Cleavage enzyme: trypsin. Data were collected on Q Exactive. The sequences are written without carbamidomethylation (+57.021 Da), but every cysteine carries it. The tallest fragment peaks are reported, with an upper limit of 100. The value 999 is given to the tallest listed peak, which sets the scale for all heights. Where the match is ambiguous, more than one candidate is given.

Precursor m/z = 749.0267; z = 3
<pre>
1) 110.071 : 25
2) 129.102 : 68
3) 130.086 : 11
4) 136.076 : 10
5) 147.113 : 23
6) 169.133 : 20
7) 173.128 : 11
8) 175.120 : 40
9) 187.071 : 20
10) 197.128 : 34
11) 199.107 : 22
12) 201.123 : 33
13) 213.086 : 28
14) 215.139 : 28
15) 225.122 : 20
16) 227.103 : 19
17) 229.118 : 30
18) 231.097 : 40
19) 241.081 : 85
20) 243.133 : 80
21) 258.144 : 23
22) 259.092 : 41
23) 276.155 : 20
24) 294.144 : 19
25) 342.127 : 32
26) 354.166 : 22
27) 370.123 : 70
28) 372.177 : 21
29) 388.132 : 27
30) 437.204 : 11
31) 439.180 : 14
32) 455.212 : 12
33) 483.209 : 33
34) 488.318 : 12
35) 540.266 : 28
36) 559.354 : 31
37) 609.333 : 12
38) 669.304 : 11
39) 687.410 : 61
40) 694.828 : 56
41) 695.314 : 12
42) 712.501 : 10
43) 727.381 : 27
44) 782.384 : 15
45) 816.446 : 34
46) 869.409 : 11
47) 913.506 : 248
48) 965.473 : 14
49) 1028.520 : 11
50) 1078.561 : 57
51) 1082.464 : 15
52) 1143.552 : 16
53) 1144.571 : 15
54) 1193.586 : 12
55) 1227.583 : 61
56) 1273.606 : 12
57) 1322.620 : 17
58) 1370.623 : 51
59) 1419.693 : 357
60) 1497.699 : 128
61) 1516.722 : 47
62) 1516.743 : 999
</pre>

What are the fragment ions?
* 129.102 = y1-H2O
* 130.086 = y1-NH3
* 136.076 = immonium Y
* 147.113 = y1
* 169.133 = VP-CO internal
* 197.128 = VP internal
* 199.107 = PE-CO internal
* 201.123 = EV-CO internal
* 215.139 = EL-CO internal
* 225.122 = EL-H2O internal
* 227.103 = PE internal
* 229.118 = EV internal
* 231.097 = a2
* 241.081 = b2-H2O
* 243.133 = EL internal
* 258.144 = y2-H2O
* 259.092 = b2
* 276.155 = y2
* 342.127 = PED internal
* 354.166 = EEL-H2O internal
* 370.123 = b3-H2O
* 372.177 = EEL internal
* 388.132 = b3
* 439.180 = PPED internal
* 455.212 = PEDL internal
* 483.209 = b4-H2O
* 965.473 = y7
* 1078.561 = y8
* 1193.586 = y9
* 1322.620 = y10
* 1419.693 = y11
* 1516.743 = y12

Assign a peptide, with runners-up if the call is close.
EEELEVPPEDLCRPYIEK
Posterior probability: 0.99

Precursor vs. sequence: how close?
The expected m/z is 749.0279, making the error -1.7 ppm.

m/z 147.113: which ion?
The ion observed at m/z 147.113 is y1. It represents the last residue (K), charge 1+.

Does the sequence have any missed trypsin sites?
None present.

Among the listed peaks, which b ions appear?
b2 and b3.